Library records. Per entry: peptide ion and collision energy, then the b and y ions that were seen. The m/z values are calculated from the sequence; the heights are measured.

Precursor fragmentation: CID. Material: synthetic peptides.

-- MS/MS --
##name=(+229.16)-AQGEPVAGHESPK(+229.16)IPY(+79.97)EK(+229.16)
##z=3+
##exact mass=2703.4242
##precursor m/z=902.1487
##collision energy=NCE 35
mz;rel_int (%);assignment
301.207;5.00;b_1
376.276;20.00;y_1
429.266;7.00;b_2
486.287;3.00;b_3
505.318;4.00;y_2
538.788;4.00;b_9 2+
603.309;12.00;b_10 2+
615.330;33.01;b_4
646.825;7.00;b_11 2+
658.375;18.01;y_6 2+
695.352;4.00;b_12 2+
706.901;36.01;y_7 2+
712.383;4.00;b_5
748.348;8.00;y_3
750.417;21.00;y_8 2+
811.451;15.00;b_6
814.939;5.00;y_9 2+
845.401;100.00;y_4
873.981;72.02;b_13 2+
882.488;14.00;b_7
883.468;33.01;y_10 2+
911.979;4.00;y_11 2+
930.523;99.02;b_14 2+
939.510;7.00;b_8
947.497;9.00;y_12 2+
958.485;20.00;y_5
979.049;3.00;b_15 2+
997.032;9.00;y_13 2+
1045.558;26.00;y_14 2+
1076.569;15.00;b_9
1100.564;3.00;b_16 2+
1110.079;2.00;y_15 2+
1138.590;5.00;y_16 2+
1165.085;11.00;b_17 2+
1202.619;5.00;y_17 2+
1205.611;23.00;b_10
1292.643;16.00;b_11
1315.743;3.00;y_6
1389.696;2.00;b_12
1412.796;6.00;y_7
1499.828;2.00;y_8
1628.870;4.00;y_9

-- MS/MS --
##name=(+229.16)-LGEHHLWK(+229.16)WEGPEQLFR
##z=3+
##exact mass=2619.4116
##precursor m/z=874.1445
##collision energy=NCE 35
mz;rel_int (%);assignment
322.187;2.00;y_2
333.692;1.00;b_4 2+
343.254;13.00;b_1
395.216;2.00;y_6 2+
400.276;6.00;b_2
402.222;9.00;b_5 2+
435.271;4.00;y_3
458.764;10.00;b_6 2+
488.248;1.00;y_8 2+
529.318;37.01;b_3
551.803;3.00;b_7 2+
563.330;18.99;y_4
666.377;30.00;b_4
692.373;5.00;y_5
730.432;68.02;b_8 2+
759.917;18.99;y_10 2+
789.425;12.00;y_6
803.436;27.00;b_5
823.472;30.00;b_9 2+
846.447;97.02;y_7
852.957;100.00;y_11 2+
887.993;52.00;b_10 2+
909.499;38.99;y_12 2+
916.520;32.01;b_6
975.489;21.00;y_8
978.028;43.99;y_13 2+
1029.552;24.00;b_13 2+
1046.557;50.98;y_14 2+
1093.581;33.01;b_14 2+
1102.599;15.00;b_7
1111.079;5.00;y_15 2+
1139.590;36.01;y_16 2+
1150.123;9.00;b_15 2+
1161.569;37.99;y_9
1223.657;49.00;b_16 2+
1459.857;2.00;b_8
1518.827;8.00;y_10
1704.906;7.00;y_11
1817.990;2.00;y_12

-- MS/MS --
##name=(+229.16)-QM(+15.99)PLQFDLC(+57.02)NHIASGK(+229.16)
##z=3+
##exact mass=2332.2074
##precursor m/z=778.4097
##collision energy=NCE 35
mz;rel_int (%);assignment
358.229;6.90;b_1
376.276;13.79;y_1
433.297;13.79;y_2
505.264;6.90;b_2
520.329;24.13;y_3
558.295;3.45;y_8 2+
591.366;100.00;y_4
602.317;3.45;b_3
614.837;31.03;y_9 2+
672.351;6.90;y_10 2+
704.450;41.38;y_5
715.401;6.90;b_4
745.885;27.59;y_11 2+
815.389;62.06;b_11 2+
841.509;6.90;y_6
843.460;3.45;b_5
871.931;48.27;b_12 2+
907.450;13.79;b_13 2+
914.982;6.90;y_14 2+
950.966;6.90;b_14 2+
955.552;3.45;y_7
979.477;6.90;b_15 2+
990.528;6.90;b_6
1105.555;20.69;b_7
1218.639;6.90;b_8
1492.713;6.90;b_10

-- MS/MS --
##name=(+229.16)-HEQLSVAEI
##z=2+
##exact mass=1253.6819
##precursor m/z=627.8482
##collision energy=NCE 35
mz;rel_int (%);assignment
261.145;1.00;y_2
332.182;2.00;y_3
369.211;3.00;b_4 2+
412.727;3.00;b_5 2+
462.261;8.00;b_6 2+
496.272;2.00;b_2
497.780;28.00;b_7 2+
518.282;2.00;y_5
562.301;100.00;b_8 2+
737.414;5.00;b_4
824.446;4.00;b_5
923.515;13.00;b_6
994.552;10.00;b_7

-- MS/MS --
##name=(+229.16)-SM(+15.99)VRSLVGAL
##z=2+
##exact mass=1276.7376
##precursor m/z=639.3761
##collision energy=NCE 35
mz;rel_int (%);assignment
203.139;3.00;y_2
260.160;5.00;y_3
317.202;13.00;b_1
359.229;6.00;y_4
403.723;6.00;b_5 2+
460.265;13.00;b_6 2+
464.238;20.00;b_2
472.313;3.00;y_5
481.279;1.00;y_9 2+
509.799;42.99;b_7 2+
538.310;31.01;b_8 2+
559.345;6.00;y_6
563.306;9.00;b_3
573.829;100.00;b_9 2+
715.446;13.00;y_7
719.407;6.00;b_4
814.515;16.00;y_8
919.523;9.00;b_6
961.550;9.00;y_9
1018.592;13.00;b_7
1075.613;3.00;b_8
1146.650;3.00;b_9

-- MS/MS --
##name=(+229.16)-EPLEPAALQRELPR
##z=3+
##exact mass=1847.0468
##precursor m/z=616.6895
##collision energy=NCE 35
mz;rel_int (%);assignment
175.119;1.00;y_1
272.172;4.00;y_2
359.213;20.00;b_1
385.256;13.00;y_3
456.266;2.00;b_2
491.793;1.00;y_8 2+
514.298;4.00;y_4
569.350;9.00;b_3
575.838;100.00;y_10 2+
640.359;2.00;y_11 2+
667.885;5.00;b_10 2+
670.399;4.00;y_5
698.392;49.00;b_4
732.406;18.01;b_11 2+
745.428;73.00;y_13 2+
788.948;12.00;b_12 2+
798.458;2.00;y_6
837.475;9.00;b_13 2+
866.482;3.00;b_6
937.519;4.00;b_7
1050.603;2.00;b_8